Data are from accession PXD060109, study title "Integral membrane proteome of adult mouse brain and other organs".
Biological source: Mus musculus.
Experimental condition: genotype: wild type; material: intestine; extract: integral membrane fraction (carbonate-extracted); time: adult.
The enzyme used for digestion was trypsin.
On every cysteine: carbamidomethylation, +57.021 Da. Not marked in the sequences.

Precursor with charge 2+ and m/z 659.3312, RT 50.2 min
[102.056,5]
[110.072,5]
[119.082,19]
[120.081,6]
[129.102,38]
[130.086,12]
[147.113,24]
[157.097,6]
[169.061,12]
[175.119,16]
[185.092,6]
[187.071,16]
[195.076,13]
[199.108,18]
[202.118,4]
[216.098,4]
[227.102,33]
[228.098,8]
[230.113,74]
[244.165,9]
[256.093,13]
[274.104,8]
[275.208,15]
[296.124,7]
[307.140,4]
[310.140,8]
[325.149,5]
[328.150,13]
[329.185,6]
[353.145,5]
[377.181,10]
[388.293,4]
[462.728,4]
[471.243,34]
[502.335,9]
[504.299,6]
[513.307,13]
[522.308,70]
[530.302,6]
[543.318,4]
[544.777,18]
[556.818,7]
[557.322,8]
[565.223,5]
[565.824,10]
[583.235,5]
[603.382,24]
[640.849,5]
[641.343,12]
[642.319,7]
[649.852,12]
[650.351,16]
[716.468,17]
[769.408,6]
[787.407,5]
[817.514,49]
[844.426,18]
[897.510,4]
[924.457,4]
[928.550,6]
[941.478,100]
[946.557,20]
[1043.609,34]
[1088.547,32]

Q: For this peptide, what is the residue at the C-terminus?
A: Arginine, symbol R.

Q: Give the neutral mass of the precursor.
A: 1316.648 Da, from (m/z − 1.00728) × 2.

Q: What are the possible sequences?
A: TQFPGQEQQVR, 99%

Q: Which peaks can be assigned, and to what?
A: y1 = 175.12, y4 = 530.30, y6 = 787.41, y7 = 844.43, y8 = 941.48, y8^2 = 471.24, y9 = 1088.55, y9^2 = 544.78, b2 = 230.11, b3 = 377.18, y5-NH3 = 642.32, y8-NH3 = 924.46, y8-NH3^2 = 462.73, a2 = 202.12, Imm-E = 102.06, Imm-F = 120.08
Further peaks fit a co-eluting peptide: EGSPETLTNLKK (2+, m/z 658.86): y1 = 147.11, b2 = 187.07, b3 = 274.10, y2 = 275.21, y3 = 388.29, y4 = 502.34, y5 = 603.38, y6 = 716.47, y7 = 817.51, y8 = 946.56, y9 = 1043.61